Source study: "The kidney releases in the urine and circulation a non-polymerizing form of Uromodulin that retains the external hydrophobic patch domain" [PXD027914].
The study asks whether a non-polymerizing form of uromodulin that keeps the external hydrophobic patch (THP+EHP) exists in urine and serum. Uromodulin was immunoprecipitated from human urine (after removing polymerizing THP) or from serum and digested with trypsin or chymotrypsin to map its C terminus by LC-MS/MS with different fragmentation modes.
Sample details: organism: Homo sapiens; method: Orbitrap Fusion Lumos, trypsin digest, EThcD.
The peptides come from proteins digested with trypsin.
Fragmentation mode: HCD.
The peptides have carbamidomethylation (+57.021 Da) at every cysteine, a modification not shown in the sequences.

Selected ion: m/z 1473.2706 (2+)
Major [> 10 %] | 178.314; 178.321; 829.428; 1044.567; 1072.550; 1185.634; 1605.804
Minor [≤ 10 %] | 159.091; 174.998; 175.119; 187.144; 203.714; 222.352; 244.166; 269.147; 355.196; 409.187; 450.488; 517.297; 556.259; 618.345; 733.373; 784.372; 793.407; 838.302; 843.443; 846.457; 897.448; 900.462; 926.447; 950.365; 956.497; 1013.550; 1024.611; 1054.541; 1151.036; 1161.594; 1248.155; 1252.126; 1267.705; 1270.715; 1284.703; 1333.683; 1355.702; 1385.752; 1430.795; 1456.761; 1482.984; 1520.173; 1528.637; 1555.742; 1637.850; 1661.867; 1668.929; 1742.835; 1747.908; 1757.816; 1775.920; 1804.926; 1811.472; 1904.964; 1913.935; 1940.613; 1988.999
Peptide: LAVSTLEDLAQGSFQTVIPEIDTLDAAK
Reliability: 90%
Modified residues: none | Elemental formula: C130H213N31O46 | Calculated mass: 2944.5281 Da | Share of listed intensity explained: 43% | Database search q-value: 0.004 | Order taken from the database: L1-D8, L9-A10, S13-Q15, P19-E20, L24-K28
Peak labels: 517.297 (y5), 618.345 (y6), 733.373 (y7), 846.457 (y8), 1072.550 (y10), 1185.634 (y11), 1284.703 (y12), 1385.752 (y13), 1747.908 (y16), 1804.926 (y17), 829.428 (b8), 1013.550 (b10), 1054.541 (y10-H2O), 556.259 (internal PEIDT)